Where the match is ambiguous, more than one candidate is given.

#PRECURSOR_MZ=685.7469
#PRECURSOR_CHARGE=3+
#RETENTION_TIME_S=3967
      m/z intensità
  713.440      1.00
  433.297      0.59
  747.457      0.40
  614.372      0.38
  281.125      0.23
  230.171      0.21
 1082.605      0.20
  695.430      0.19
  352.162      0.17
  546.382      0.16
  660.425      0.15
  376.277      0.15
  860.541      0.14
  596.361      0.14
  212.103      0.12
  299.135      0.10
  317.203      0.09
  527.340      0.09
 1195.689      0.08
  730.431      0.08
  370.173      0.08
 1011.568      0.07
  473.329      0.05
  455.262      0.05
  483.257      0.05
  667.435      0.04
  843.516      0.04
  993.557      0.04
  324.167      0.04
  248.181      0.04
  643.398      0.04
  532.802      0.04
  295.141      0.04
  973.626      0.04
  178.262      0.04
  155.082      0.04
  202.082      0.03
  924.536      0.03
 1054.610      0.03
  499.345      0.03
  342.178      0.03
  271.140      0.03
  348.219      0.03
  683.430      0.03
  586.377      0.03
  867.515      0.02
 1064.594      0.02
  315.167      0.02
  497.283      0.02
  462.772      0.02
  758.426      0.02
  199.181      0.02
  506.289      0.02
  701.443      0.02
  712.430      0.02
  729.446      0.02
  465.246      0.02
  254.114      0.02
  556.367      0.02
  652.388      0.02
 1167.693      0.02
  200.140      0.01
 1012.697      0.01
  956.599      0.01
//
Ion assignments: 376.277 y1 +K[+229.1629], 433.297 y2 +G, 546.382 y3 +L, 660.425 y4 +N, 747.457 y5 +S, 860.541 y6 +I, 973.626 y7 +L, 317.203 b1 +[+229.1629]-S, 527.340 b3 +PI, 614.372 b4 +S, 713.440 b5 +V, 867.515 b7 +PG, 924.536 b8 +G, 1011.568 b9 +S, 1082.605 b10 +A, 1195.689 b11 +L, 643.398 y4-NH3, 729.446 y5-H2O, 730.431 y5-NH3, 843.516 y6-NH3, 956.599 y7-NH3, 712.430 y13-H2O(2+), 596.361 b4-H2O, 695.430 b5-H2O, 993.557 b9-H2O, 1064.594 b10-H2O, 499.345 a3, 586.377 a4, 1054.610 a10, 1167.693 a11, 155.082 PG internal, 202.082 SN internal, 212.103 PGG internal, 299.135 PGGS internal, 315.167 ISN internal, 370.173 PGGSA internal, 483.257 PGGSAL internal, 230.171 whole tag
Peptide call: [+229.1629]-SPISVPGGSALISNLGK[+229.1629] (99%)
Modified residues: a TMT 6/10/11-plex tag on the N-terminus and a TMT 6/10/11-plex tag on K17
Formula: C86[13C]8H161N21[15N]2O27
Calculated monoisotopic mass: 2054.2141 Da
Error: +2.3 ppm
Explained intensity: 82%
Backbone bonds with an ion: 14 of 16
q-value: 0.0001
Measured neutral mass: 2054.219 Da
Order not fixed by the main ion series: P2-I3, P6-G7

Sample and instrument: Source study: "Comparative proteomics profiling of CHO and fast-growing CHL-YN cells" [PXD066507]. Sampled organism(s): Cricetulus griseus. Conditions of this sample: tmt channels: CHO-K1-IgG cells, CHL-YN-IgG cells, lung tissue (triplicates); fraction: 24. For digestion, trypsin was used. Instrument and fragmentation method: Orbitrap Fusion Lumos, HCD.